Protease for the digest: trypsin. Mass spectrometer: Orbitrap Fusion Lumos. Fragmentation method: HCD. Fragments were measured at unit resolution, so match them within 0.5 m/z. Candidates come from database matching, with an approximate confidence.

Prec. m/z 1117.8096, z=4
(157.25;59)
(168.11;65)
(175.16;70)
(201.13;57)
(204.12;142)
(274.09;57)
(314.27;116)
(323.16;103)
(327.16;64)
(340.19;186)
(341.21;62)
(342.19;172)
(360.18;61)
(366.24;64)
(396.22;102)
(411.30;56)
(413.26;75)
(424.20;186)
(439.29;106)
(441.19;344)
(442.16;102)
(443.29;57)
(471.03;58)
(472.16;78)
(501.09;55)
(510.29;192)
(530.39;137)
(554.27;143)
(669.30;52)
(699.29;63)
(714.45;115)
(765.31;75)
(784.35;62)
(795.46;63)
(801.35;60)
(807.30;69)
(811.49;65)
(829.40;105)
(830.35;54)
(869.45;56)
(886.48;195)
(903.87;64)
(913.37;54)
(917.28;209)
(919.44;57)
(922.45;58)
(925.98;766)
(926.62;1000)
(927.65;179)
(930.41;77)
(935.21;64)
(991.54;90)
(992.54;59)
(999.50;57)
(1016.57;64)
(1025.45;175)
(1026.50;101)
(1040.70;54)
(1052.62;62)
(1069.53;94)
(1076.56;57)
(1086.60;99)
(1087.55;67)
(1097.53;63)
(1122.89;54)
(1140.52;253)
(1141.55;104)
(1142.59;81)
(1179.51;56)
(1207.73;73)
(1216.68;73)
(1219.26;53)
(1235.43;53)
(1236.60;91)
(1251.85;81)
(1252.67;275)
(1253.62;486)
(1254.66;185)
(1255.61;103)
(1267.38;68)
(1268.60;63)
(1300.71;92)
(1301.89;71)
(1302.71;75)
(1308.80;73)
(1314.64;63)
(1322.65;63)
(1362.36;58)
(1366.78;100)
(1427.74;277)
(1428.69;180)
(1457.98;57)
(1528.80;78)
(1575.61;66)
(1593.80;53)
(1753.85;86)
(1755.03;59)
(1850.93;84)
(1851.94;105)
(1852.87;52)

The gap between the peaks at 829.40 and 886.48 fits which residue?
Difference 57.08, in line with glycine (G) (residue mass 57.02).

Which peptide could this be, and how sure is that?
#1 C[Nethylmaleimide]LVIDDQLNILPISSHVATM[Oxidation]EALPPQTPDESLGPSDLELR, confident, 99%

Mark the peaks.
175.16: y1
530.39: y4
323.16: y5++
829.40: y7
886.48: y8
999.50: y9
1086.60: y10
1427.74: y13
1528.80: y14
1753.85: y16
1850.93: y17
925.98: y17++
342.19: b2
441.19: b3
554.27: b4
669.30: b5
784.35: b6
1025.45: b8
1252.67: b10
1253.62: b22++
811.49: y7-H2O
869.45: y8-NH3
1069.53: y10-NH3
424.20: b3-NH3
1300.71: b23-H2O++
201.13: a1
314.27: a2
413.26: a3
714.45: y13++ or y6-H2O
442.16: b3 isotope
830.35: y7 isotope
1026.50: b8 isotope
1087.55: y10 isotope
1428.69: y13 isotope
1755.03: y16 isotope
1851.94: y17 isotope